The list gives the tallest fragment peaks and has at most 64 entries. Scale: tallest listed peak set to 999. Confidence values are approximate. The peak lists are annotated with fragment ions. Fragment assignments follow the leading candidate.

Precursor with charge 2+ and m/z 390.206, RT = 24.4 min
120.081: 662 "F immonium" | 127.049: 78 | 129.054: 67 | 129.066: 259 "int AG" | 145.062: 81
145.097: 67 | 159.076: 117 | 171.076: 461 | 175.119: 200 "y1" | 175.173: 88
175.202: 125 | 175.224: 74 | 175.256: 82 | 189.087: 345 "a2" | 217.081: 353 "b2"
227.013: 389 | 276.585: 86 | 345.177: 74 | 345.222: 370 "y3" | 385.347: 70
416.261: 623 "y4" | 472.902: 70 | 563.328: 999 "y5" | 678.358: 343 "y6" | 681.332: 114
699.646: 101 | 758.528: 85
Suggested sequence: TDFAGLR
Certainty: secure
Modified residues: none | Formula: C34H54N10O11 | Calculated mass: 778.3974 Da | Bonds covered: 5 of 6 | Taxon: Homo sapiens | Neutral mass: 778.397 Da | Residues whose order the peaks leave open: G5-L6

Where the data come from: Species sampled: Homo sapiens. Conditions of this sample: strain: HEK 293T; material: cells; extract: anti-Flag immunoprecipitate. The peptides come from proteins digested with trypsin. The instrument was Orbitrap Exploris 480, and the fragmentation method was HCD.